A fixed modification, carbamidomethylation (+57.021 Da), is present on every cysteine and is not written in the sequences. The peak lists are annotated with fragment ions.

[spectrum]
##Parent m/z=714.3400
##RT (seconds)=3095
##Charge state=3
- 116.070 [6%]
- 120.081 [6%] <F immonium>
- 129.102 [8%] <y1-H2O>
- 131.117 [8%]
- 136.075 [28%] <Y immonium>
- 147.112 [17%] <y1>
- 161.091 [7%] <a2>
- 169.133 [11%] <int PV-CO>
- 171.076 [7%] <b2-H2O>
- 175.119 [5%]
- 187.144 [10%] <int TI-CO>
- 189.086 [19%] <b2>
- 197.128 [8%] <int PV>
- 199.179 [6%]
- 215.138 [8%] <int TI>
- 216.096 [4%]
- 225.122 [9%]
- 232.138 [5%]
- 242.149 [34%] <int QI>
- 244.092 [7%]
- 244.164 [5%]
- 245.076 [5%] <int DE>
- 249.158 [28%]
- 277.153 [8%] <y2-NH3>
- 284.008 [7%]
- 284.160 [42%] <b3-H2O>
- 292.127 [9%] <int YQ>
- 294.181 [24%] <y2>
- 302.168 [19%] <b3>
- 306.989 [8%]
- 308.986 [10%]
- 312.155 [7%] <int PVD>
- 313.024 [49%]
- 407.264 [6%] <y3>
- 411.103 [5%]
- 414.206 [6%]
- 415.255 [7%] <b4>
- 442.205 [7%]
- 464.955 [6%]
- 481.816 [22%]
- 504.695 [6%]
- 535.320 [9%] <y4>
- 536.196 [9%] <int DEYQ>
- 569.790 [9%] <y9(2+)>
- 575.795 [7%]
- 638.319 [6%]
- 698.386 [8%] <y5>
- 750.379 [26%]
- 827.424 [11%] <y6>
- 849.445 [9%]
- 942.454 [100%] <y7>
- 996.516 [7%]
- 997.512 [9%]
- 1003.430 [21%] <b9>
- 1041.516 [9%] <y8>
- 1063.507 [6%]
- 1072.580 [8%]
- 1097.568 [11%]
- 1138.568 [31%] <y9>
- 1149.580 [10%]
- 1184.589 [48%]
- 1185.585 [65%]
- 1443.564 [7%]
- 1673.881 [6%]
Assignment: STIIDDEDNPVDEYQIFK 90%
PTMs: none
Molecular formula: C94H141N21O36
Precursor error: +6.2 ppm
Cleavages seen: 12 of 17
From protein: Importin-7 (IPO7, O95373)
Species: Homo sapiens
Observed mass: 2139.998 Da
Residues whose order the peaks leave open: S1-T2, D5-N9

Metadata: This sample is of Homo sapiens origin. The fragments were produced by HCD.